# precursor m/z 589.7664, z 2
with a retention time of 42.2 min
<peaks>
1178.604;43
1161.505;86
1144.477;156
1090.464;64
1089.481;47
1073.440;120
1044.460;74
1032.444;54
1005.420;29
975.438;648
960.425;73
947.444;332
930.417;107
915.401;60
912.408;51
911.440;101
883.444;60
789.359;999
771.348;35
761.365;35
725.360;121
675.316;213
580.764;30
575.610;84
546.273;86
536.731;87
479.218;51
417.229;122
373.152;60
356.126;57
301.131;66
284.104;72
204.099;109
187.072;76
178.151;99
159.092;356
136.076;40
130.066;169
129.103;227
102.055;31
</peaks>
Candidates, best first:
  RLM[Oxidation]EENWNA (confident)
Modifications: oxidation on M3; Elemental formula: C49H75N15O17S; Calculated mass: 1177.5186 Da; Bonds covered: 6 of 8; From protein: Zona pellucida sperm-binding protein 3 (ZP3, P21754); Location: 175-183; Protein's organism: Homo sapiens; Residues the ladder does not order: R1-M3
Peak labels: 102.055: imm. E | 159.092: imm. W | 187.072: y2-NH3 | 204.099: y2 | 301.131: internal-NW | 373.152: y3-NH3 | 417.229: b3 | 479.218: b7-H2O^2+ | 536.731: b8-NH3^2+ | 546.273: b4 | 580.764: precursor-H2O^2+ | 675.316: b5 | 725.360: b6-CH4SO | 761.365: a6 | 771.348: b6-H2O | 789.359: b6 | 911.440: b7-CH4SO | 947.444: a7 | 975.438: b7 | 1089.481: b8

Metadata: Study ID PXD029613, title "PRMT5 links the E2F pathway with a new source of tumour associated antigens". The sample under study is from Homo sapiens. Experimental condition: strain: HCT116; material: colon cancer cells. Data were acquired on peptides that had not been treated with a protease. Instrument | Orbitrap Fusion Lumos.